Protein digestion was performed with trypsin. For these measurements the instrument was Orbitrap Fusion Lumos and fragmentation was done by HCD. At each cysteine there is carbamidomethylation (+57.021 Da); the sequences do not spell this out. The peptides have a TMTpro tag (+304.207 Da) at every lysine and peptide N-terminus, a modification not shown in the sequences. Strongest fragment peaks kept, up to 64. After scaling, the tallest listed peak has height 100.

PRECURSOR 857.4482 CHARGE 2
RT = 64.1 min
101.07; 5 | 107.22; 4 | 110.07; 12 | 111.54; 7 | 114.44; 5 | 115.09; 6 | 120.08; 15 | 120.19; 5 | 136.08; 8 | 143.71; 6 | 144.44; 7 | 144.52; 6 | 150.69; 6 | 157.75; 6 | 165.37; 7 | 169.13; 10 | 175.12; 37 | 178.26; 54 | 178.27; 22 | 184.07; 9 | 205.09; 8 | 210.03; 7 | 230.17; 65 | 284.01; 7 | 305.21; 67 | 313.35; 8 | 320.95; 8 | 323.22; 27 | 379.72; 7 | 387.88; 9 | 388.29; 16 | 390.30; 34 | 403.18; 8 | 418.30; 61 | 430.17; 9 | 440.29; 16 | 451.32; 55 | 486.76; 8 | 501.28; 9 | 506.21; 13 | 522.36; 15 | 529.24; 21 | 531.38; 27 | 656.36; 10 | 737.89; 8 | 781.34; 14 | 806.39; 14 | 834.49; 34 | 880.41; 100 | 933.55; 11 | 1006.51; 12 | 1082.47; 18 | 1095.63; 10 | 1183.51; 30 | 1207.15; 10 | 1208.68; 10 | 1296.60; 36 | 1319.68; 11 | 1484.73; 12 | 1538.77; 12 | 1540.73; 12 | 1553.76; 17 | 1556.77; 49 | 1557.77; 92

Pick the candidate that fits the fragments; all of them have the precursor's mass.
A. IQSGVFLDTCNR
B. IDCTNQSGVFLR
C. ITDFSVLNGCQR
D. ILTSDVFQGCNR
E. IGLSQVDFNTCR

Choice D, ILTSDVFQGCNR. A count of matched b and y ions gives 3 for A, 3 for B, 3 for C, 12 for D and 3 for E.

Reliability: secure
Fragment annotation: 880.41 = y7; 305.21 = tag ion; 418.30 = b1; 175.12 = y1; 1296.60 = y11; 834.49 = b5; 390.30 = a1; 1183.51 = y10; 531.38 = b2; 1082.47 = y9; 120.08 = Imm-F; 781.34 = y6; 506.21 = y4; 933.55 = b6; 1208.68 = b8; 403.18 = internal TSDV; 101.07 = Imm-Q